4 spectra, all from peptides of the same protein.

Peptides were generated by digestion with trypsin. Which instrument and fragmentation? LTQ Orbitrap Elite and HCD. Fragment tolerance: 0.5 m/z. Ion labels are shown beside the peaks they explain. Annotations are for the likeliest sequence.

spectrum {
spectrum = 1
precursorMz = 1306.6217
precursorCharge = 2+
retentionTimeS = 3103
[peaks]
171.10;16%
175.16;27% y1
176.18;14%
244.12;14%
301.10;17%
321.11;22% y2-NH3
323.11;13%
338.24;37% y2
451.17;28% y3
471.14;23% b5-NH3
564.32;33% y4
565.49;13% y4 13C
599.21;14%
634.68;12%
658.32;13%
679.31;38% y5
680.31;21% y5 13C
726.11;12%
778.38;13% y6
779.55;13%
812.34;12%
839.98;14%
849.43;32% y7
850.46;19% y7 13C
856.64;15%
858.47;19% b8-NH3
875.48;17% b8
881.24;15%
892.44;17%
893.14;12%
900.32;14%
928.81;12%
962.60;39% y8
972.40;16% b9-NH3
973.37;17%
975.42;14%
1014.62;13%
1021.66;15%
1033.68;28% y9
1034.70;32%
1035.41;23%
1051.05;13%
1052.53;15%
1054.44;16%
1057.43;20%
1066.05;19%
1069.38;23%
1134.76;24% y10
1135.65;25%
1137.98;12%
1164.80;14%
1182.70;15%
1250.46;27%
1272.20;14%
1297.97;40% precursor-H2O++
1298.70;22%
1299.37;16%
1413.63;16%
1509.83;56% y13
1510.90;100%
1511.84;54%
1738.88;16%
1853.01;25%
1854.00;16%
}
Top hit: QTSNGSWNNNPYDTALAVDLLYR [99%]

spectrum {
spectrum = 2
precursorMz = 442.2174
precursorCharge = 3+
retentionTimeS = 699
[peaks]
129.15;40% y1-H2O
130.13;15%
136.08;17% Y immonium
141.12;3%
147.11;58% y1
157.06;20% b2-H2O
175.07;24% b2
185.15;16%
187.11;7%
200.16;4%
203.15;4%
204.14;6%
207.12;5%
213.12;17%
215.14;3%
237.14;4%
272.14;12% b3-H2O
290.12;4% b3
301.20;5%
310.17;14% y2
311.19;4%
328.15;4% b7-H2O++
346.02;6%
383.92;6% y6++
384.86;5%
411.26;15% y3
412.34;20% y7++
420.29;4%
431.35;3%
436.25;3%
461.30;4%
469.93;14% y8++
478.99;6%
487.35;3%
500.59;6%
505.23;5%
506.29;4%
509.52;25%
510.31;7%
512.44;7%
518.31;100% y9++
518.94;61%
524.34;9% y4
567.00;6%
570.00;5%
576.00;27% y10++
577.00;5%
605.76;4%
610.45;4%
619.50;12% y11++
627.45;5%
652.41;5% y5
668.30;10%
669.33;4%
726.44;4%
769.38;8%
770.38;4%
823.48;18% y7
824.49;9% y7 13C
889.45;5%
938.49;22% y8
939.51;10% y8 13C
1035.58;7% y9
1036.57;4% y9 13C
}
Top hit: SSDPDGNKLTYK [99%]

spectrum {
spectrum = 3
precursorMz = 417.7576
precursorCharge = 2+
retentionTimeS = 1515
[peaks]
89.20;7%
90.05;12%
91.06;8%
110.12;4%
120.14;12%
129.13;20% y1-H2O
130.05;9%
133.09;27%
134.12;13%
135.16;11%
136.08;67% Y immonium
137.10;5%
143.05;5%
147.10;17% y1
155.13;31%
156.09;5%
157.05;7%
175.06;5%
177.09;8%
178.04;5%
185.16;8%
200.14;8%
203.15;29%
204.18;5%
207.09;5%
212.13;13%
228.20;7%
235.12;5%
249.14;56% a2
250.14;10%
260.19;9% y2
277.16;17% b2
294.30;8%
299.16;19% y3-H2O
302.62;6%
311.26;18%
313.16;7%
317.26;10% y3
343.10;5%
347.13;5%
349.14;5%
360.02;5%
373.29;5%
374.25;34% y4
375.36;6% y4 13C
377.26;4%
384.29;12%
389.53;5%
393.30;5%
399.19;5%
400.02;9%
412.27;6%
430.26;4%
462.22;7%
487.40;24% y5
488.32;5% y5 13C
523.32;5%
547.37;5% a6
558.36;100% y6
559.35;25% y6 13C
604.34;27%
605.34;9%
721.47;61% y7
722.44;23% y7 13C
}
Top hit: IYAIGGIK [99%]

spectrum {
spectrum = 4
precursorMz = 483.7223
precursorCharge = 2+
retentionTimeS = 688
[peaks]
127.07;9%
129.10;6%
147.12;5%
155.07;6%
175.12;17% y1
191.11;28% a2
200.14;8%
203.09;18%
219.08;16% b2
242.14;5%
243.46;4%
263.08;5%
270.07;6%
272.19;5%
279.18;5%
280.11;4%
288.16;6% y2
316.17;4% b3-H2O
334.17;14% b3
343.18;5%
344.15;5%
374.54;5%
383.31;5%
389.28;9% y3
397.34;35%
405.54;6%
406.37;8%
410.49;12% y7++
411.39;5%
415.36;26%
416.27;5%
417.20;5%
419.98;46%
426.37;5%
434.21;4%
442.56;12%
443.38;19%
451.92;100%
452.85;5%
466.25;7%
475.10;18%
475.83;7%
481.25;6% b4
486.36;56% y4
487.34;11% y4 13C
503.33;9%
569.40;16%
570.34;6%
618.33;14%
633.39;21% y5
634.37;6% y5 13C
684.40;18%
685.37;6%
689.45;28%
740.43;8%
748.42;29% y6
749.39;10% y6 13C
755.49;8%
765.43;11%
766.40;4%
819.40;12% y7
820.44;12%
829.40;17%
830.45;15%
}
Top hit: M(ox)ADM(ox)PTIR [99%]

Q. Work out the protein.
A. Kelch repeat-containing protein (Ccel_1097, B8HZV6, Ruminiclostridium cellulolyticum).